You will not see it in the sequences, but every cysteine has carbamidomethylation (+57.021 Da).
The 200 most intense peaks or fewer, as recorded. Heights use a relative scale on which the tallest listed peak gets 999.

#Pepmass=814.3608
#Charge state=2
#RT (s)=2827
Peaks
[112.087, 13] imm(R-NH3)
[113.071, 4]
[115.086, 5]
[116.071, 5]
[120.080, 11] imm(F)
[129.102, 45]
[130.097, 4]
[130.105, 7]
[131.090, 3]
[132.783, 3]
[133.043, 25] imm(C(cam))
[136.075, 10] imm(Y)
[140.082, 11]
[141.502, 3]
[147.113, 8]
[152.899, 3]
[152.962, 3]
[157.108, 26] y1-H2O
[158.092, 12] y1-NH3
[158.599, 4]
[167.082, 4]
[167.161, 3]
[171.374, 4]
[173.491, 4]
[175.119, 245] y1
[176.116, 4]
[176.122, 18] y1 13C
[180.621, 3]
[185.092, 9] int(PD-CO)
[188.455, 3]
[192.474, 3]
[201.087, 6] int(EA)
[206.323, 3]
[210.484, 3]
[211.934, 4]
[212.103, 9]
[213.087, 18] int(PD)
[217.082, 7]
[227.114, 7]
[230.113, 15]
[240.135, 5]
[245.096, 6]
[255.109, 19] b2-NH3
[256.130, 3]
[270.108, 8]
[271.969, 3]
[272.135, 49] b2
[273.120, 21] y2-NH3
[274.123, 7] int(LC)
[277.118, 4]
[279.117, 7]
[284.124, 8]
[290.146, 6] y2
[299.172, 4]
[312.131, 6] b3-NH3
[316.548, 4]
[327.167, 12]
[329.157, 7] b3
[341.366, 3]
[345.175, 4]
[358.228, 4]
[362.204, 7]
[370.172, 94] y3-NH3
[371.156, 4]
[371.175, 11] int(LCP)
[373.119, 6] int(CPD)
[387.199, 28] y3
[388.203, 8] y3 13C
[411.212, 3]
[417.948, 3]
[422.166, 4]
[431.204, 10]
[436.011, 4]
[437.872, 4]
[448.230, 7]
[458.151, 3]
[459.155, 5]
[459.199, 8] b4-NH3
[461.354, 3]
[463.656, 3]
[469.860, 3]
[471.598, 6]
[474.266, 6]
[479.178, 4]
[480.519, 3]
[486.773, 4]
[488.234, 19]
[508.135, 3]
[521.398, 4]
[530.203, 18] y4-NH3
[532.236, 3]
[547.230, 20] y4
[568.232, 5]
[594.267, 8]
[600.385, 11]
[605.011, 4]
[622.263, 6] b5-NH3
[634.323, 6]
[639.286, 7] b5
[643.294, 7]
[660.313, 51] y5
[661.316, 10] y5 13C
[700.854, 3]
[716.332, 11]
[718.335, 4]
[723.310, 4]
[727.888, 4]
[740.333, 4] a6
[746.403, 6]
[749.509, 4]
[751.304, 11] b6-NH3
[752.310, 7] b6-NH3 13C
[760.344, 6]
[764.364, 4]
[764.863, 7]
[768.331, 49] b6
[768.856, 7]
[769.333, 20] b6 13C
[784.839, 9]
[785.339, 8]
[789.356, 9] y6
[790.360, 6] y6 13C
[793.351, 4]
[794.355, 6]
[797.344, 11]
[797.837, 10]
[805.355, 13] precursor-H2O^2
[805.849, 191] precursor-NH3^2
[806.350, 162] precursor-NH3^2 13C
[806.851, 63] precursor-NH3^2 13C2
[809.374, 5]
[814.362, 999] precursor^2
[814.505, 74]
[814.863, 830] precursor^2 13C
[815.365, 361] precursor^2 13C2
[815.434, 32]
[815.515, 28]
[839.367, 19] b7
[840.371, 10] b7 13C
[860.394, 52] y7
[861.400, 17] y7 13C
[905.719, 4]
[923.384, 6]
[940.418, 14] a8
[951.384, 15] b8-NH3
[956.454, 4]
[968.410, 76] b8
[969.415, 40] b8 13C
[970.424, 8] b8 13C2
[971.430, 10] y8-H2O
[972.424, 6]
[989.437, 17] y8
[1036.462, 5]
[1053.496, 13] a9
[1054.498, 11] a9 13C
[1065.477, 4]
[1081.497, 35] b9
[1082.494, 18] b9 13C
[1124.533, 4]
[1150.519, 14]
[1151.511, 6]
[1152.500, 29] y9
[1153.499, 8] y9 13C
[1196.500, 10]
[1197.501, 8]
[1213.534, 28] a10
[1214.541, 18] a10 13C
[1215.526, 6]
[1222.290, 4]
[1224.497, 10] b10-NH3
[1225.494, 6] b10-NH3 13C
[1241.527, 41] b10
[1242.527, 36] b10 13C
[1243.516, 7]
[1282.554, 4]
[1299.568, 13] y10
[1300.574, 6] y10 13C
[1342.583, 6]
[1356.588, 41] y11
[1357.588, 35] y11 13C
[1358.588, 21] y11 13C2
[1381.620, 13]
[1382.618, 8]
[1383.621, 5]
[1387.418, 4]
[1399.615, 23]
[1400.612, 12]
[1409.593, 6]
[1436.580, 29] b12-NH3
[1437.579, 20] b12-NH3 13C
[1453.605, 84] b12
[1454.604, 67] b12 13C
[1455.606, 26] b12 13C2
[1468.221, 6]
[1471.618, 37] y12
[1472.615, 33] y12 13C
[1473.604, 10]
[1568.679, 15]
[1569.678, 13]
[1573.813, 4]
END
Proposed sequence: RDGFYEAELCPDR
Reliability: firm, 99%
Mods: only the fixed ones
Formula: C69H102N20O24S
Cleavages seen: 12 of 12
Source protein: Transcription factor p65 (RELA, Q04206)
Protein positions: 96-108
Species: Homo sapiens
Order taken from the database: none

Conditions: Sample organism: Homo sapiens. Precursor fragmentation: HCD.